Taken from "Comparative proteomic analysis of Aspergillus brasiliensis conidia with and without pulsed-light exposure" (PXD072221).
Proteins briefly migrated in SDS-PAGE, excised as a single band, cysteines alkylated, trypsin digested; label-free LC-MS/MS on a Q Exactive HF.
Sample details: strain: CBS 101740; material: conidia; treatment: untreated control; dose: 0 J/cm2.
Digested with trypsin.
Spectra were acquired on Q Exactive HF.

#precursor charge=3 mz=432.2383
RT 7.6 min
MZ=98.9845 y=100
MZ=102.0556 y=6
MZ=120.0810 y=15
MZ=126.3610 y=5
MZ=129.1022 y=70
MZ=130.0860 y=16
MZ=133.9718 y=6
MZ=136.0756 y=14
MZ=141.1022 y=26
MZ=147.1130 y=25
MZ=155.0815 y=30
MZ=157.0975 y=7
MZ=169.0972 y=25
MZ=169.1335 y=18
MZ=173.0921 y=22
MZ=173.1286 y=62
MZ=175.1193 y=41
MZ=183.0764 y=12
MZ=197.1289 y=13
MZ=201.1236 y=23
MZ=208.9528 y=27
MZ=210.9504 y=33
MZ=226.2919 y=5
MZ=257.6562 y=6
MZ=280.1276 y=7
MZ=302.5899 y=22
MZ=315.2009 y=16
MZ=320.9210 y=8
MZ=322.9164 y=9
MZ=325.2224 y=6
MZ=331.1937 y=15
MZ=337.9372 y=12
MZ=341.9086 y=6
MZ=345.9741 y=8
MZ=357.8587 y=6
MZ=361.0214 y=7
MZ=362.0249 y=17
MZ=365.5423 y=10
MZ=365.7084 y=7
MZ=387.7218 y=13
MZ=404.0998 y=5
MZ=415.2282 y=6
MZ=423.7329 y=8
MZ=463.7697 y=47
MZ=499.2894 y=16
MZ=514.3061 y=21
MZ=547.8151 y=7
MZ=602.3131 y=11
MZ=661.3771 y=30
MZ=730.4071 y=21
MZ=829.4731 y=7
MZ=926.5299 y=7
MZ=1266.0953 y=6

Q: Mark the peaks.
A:
m/z 147.1130: y1 +K
m/z 315.2009: y3 +PA
m/z 602.3131: y6 +ESA
m/z 730.4071: y7 +K
m/z 365.7084: y7++
m/z 829.4731: y8 +V
m/z 926.5299: y9 +P
m/z 463.7697: y9++
m/z 499.2894: y10++ +A
m/z 547.8151: y11++ +P
m/z 365.5423: y11+++
m/z 129.1022: y1-H2O
m/z 130.0860: y1-NH3
m/z 201.1236: y2-NH3
m/z 183.0764: b2-H2O
m/z 280.1276: b3-H2O
m/z 102.0556: a1
m/z 173.0921: a2
m/z 325.2224: int(PVK)

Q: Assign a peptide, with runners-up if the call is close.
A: EAPAPVKESAPAK
Assignment confidence: very strong, 99%